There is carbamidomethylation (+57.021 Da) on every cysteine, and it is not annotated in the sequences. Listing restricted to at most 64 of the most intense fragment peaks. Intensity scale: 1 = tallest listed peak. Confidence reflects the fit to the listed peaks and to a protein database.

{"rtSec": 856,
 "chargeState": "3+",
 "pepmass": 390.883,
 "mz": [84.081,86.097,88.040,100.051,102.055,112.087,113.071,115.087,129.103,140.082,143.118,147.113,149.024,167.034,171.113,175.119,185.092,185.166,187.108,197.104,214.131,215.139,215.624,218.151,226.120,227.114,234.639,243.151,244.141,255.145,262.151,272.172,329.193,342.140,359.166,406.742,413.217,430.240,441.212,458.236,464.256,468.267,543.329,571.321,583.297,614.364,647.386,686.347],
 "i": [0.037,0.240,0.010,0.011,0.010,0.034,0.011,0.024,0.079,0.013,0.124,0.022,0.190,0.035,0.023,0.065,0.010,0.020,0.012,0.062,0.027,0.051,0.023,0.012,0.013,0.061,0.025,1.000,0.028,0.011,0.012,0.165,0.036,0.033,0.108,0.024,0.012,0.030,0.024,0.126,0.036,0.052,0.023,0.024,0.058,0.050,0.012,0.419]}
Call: SRDVIDGRPR - 0.99
Mods: none
Chemical formula: C47H83N19O16
Bond coverage: 7 of 9
Neutral mass: 1169.627 Da
Labelled peaks: 86.097 (L/I immonium), 88.040 (D immonium), 112.087 (R-NH3 immonium), 175.119 (y(1)), 214.131 (GR internal), 227.114 (b(2)-NH3), 234.639 (y(4)-NH3^2+), 243.151 (y(4)^2+), 244.141 (b(2)), 255.145 (y(2)-NH3), 272.172 (y(2)), 342.140 (b(3)-NH3), 359.166 (b(3)), 406.742 (y(7)^2+), 430.240 (a(4)), 441.212 (b(4)-NH3), 458.236 (b(4)), 464.256 (y(8)^2+), 468.267 (y(4)-NH3), 543.329 (a(5)), 571.321 (b(5)), 583.297 (y(5)-NH3), 686.347 (b(6))

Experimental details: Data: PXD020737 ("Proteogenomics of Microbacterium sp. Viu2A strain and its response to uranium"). The sample was obtained from Microbacterium sp. Recorded for this sample: strain: Viu2A. The enzyme used for digestion was trypsin. Note that the instrument was Q Exactive HF.